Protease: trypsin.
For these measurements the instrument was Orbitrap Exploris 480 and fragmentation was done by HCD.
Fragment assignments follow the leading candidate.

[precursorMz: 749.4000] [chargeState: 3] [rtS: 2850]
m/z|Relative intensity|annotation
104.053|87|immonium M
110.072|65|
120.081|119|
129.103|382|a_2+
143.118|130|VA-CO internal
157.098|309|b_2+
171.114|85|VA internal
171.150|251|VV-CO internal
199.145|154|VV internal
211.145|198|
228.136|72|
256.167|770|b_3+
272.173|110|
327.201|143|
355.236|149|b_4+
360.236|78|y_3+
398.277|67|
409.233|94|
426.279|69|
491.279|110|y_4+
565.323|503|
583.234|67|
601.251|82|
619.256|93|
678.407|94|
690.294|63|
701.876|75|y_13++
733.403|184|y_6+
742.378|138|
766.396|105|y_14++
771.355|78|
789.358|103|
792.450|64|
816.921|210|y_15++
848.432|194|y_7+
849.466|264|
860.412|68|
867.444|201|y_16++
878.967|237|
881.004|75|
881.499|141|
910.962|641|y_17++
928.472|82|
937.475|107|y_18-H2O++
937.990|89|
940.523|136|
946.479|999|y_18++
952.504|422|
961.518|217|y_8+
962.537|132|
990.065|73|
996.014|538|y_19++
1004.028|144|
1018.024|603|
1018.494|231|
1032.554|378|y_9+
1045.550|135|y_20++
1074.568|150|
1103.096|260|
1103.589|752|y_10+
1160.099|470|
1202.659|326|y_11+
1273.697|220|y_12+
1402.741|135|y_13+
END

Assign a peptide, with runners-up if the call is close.
GVVVASTTEEAVAALDEIMGRK (confidence 0.99)
Further peaks fit a co-eluting peptide: LREVEDFEVGLLRAEFMLGNIGVHPR [z=4] - y_2+ 272.173, y_3+ 409.233, y_5+ 565.323, y_6+ 678.407, b_6+ 742.378, y_7+ 792.450, b_8+ 1018.494